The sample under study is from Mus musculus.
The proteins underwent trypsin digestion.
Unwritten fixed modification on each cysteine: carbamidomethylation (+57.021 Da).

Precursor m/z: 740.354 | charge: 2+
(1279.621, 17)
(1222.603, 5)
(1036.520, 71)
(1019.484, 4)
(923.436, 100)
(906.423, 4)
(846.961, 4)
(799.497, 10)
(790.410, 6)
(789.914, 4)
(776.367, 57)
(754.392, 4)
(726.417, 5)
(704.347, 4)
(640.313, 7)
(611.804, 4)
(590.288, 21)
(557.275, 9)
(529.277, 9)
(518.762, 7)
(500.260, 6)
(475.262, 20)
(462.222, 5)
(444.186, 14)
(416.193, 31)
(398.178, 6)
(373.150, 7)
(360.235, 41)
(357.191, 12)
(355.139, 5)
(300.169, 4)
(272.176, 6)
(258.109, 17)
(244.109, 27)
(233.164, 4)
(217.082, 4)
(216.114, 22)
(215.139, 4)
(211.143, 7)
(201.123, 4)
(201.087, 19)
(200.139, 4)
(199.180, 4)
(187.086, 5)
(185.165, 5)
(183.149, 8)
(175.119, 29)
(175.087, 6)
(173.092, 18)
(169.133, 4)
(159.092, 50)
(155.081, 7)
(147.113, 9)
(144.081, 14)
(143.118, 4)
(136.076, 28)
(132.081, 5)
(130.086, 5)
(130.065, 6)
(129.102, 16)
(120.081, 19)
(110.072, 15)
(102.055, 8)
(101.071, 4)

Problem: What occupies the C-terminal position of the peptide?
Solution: It is arginine (R).

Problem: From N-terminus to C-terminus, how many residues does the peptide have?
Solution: 12 residues.

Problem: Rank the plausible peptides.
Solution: AEGWLFWDDGKR [secure, 99%]

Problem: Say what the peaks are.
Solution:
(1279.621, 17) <y10>
(1222.603, 5) <y9>
(1036.520, 71) <y8>
(1019.484, 4) <?>
(923.436, 100) <y7>
(906.423, 4) <?>
(846.961, 4) <?>
(799.497, 10) <?>
(790.410, 6) <?>
(789.914, 4) <?>
(776.367, 57) <y6>
(754.392, 4) <?>
(726.417, 5) <?>
(704.347, 4) <?>
(640.313, 7) <y10++>
(611.804, 4) <y9++>
(590.288, 21) <y5>
(557.275, 9) <b5>
(529.277, 9) <a5>
(518.762, 7) <y8++>
(500.260, 6) <?>
(475.262, 20) <y4>
(462.222, 5) <y7++>
(444.186, 14) <b4>
(416.193, 31) <a4>
(398.178, 6) <?>
(373.150, 7) <EGW internal>
(360.235, 41) <y3>
(357.191, 12) <GWL internal>
(355.139, 5) <EGW-H2O internal>
(300.169, 4) <WL internal>
(272.176, 6) <WL-CO internal>
(258.109, 17) <b3>
(244.109, 27) <GW internal>
(233.164, 4) <?>
(217.082, 4) <?>
(216.114, 22) <GW-CO internal>
(215.139, 4) <?>
(211.143, 7) <?>
(201.123, 4) <?>
(201.087, 19) <b2>
(200.139, 4) <?>
(199.180, 4) <?>
(187.086, 5) <?>
(185.165, 5) <?>
(183.149, 8) <?>
(175.119, 29) <y1>
(175.087, 6) <?>
(173.092, 18) <a2>
(169.133, 4) <?>
(159.092, 50) <W immonium>
(155.081, 7) <?>
(147.113, 9) <?>
(144.081, 14) <?>
(143.118, 4) <?>
(136.076, 28) <?>
(132.081, 5) <?>
(130.086, 5) <?>
(130.065, 6) <?>
(129.102, 16) <?>
(120.081, 19) <F immonium>
(110.072, 15) <?>
(102.055, 8) <E immonium>
(101.071, 4) <?>

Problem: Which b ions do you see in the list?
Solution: b2, b3, b4 and b5.

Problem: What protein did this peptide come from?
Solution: Sucrase-isomaltase, intestinal (Mgam, A0A571BF69), residues 3509 to 3520.

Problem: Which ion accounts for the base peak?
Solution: For m/z 923.436, the assignment is y7: the last 7 residues (FWDDGKR), charge 1+.

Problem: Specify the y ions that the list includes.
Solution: y1, y3, y4, y5, y6, y7, y8, y9 and y10.